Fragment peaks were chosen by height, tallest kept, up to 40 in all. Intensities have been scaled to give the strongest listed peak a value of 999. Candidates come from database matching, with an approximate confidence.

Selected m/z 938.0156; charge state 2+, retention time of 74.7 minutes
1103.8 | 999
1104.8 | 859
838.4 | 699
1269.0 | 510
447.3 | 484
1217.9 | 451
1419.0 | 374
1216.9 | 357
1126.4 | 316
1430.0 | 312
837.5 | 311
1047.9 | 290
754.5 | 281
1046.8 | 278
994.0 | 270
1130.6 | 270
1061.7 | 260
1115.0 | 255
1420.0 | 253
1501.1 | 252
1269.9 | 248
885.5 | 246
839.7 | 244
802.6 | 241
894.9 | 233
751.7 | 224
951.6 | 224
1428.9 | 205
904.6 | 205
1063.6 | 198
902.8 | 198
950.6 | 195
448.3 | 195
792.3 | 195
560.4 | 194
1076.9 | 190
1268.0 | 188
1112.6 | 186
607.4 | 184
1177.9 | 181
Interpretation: NSSVASLIGLMELLAQTK (prob. 0.90)
Mods: none; Residues whose order the peaks leave open: N1-S2, S3-L7, L10-M11, E12-L13, A15-K18
Ions assigned: 447.3: y4; 560.4: y5; 802.6: y7; 1046.8: y9; 1103.8: y10; 1216.9: y11; 837.5: y16++; 1428.9: b14; 754.5: b8-H2O; 448.3: y4 13C; 1104.8: y10 13C

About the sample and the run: Protease used: trypsin. Expect fragment mass errors of up to 0.5 m/z.